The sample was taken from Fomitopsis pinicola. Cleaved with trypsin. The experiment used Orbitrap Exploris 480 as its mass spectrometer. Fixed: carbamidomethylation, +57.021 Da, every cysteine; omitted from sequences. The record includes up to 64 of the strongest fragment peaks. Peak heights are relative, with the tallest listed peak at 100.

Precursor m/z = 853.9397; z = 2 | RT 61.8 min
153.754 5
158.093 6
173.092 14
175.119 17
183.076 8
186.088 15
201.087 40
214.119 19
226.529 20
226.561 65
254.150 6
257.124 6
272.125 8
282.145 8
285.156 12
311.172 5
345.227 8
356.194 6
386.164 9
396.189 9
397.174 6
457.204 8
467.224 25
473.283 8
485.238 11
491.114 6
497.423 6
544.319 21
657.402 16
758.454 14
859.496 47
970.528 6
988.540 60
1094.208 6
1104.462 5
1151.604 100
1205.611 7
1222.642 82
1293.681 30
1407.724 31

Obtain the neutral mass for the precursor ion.
(m/z − 1.00728) × 2 = 1705.865 Da.

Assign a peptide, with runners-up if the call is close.
EAVNAAYETTLAQGLR
How sure: firm

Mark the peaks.
y1 +R (175.119), y3 +GL (345.227), y4 +Q (473.283), y5 +A (544.319), y6 +L (657.402), y7 +T (758.454), y8 +T (859.496), y9 +E (988.540), y10 +Y (1151.604), y11 +A (1222.642), y12 +A (1293.681), y13 +N (1407.724), b2 +EA (201.087), b5 +VNA (485.238), y1-NH3 (158.093), y9-H2O (970.528), y11-NH3 (1205.611), b2-H2O (183.076), b3-H2O (282.145), b4-H2O (396.189), b4-NH3 (397.174), b5-H2O (467.224), a2 (173.092), NA internal (186.088), VN internal (214.119), NAA internal (257.124), AVN internal (285.156), AVNA internal (356.194)

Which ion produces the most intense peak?
The ion observed at m/z 1151.604 is y10. It represents the last 10 residues (YETTLAQGLR), charge 1+.

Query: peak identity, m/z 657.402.
m/z 657.402: y6, the last 6 residues (LAQGLR), charge 1+.